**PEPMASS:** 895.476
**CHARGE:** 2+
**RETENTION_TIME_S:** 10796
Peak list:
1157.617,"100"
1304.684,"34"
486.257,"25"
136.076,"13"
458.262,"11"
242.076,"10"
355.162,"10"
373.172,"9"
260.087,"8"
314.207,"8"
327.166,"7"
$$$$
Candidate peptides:
* N(deam)GSLLFPAINVNDSVTK [85%]
Molecular formula: C79H128N20O27
Monoisotopic mass: 1788.9258 Da
Explained intensity: 92%
Protein match: Adenosylhomocysteinase (AHC3, B8C553)
Precursor neutral mass: 1788.937 Da
Residues the ladder does not order: N1-S3, P7-K17
Assigned peaks: 242.076 b3-H2O | 260.087 b3 | 314.207 int. SLL | 355.162 b4-H2O | 373.172 b4 | 458.262 a5 | 486.257 b5 | 1157.617 y11 | 1304.684 y12

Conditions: Experimental condition: organism: Thalassiosira pseudonana; strain: CCMP1335; material: whole cells; treatment: zinc added (no cobalt); time: log phase; medium: EDTA-buffered trace metal seawater medium. The sample was digested using trypsin. The mass spectrometer was Q Exactive.